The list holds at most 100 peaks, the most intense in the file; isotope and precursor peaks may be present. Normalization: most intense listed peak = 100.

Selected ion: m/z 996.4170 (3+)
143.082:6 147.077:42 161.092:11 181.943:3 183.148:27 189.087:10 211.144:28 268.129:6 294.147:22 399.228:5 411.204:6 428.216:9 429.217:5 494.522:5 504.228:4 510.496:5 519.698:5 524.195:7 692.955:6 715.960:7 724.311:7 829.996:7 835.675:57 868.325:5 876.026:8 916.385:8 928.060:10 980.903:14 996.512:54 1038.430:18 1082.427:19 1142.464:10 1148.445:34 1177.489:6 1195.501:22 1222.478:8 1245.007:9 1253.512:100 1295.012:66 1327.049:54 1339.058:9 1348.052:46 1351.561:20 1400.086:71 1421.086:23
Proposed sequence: STPLMSSSSSSASHREEEEEDSLDDFQ 90%
Modifications: none
Calculated mass: 2986.2258 Da
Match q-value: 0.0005
Observed mass: 2986.229 Da
Ion assignments: y1 at 147.08, y2 at 294.15, y4 at 524.20, y6 at 724.31, y20++ at 1142.46, y23++ at 1295.01, y24++ at 1351.56, y25++ at 1400.09, b2 at 189.09, b4 at 399.23, b26++ at 1421.09, b3-H2O at 268.13, b25-NH3++ at 1339.06, a2 at 161.09, int. PLMS at 429.22

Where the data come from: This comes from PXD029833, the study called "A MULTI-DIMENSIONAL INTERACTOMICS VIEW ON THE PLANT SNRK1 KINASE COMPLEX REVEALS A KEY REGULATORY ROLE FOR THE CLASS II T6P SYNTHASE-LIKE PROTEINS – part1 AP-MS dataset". This one is from Arabidopsis thaliana. Peptides were generated by digestion with trypsin.